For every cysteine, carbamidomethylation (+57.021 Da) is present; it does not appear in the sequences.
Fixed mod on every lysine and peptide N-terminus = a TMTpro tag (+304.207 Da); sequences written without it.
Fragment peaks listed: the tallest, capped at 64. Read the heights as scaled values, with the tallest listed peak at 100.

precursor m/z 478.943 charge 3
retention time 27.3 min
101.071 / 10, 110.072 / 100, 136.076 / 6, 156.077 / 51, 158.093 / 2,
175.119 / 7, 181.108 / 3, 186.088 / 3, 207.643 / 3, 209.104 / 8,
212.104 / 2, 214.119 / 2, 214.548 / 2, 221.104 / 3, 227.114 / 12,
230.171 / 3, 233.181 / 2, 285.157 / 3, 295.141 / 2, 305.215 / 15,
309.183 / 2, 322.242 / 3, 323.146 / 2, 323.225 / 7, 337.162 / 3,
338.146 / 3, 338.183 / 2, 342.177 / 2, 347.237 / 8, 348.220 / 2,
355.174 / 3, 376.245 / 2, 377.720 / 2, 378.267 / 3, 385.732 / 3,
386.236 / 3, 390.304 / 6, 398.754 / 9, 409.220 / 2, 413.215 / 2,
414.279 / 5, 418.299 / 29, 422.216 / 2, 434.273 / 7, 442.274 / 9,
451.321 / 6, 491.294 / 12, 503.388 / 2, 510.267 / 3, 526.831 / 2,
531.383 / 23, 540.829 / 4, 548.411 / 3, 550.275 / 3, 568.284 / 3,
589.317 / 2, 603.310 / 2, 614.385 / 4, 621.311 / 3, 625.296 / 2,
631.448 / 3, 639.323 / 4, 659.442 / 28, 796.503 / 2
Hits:
  LIQHANVQAH [0.99]
Mods: only the fixed ones
Elemental formula: C57[13C]7H104N18[15N]2O17
Share of listed intensity explained: 75%
Cleavages seen: 9 of 9
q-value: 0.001
Protein's organism: Homo sapiens
Neutral mass: 1433.807 Da
Order taken from the database: none
Ions assigned:
- imm. Q, 101.071
- imm. H, 110.072
- y1, 156.077
- int(AN-CO), 158.093
- int(AN), 186.088
- y2-H2O, 209.104
- int(NV), 214.119
- y2, 227.114
- int(ANV), 285.157
- tag ion, 305.215
- int(HAN), 323.146
- y3-H2O, 337.162
- y3-NH3, 338.146
- int(NVQ), 342.177
- y3, 355.174
- a1, 390.304
- b4^2+, 398.754
- int(ANVQ), 413.215
- b1, 418.299
- int(HANV), 422.216
- b5^2+, 434.273
- b6^2+, 491.294
- a2, 503.388
- b2, 531.383
- b7^2+, 540.829
- y5, 568.284
- a3, 631.448
- y6, 639.323
- b3, 659.442
- b4, 796.503

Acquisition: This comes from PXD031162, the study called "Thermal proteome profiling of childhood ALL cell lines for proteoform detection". Species of origin: Homo sapiens. Cells heated 3 min at 8 temperatures (41–63 °C), freeze-thaw lysis, soluble fraction digested with Lys-C/trypsin, TMTpro 16-plex labeled (two cell lines per set), HiRIEF fractionation (pI 3-10), nanoLC C18 on Q Exactive HF, DDA top5 HCD. Sample details: material: cells; health: childhood B cell precursor acute lymphoblastic leukemia; extract: soluble protein after heat treatment; fraction: 55. Protease for the digest: trypsin. Instrument and fragmentation method: Q Exactive HF, HCD.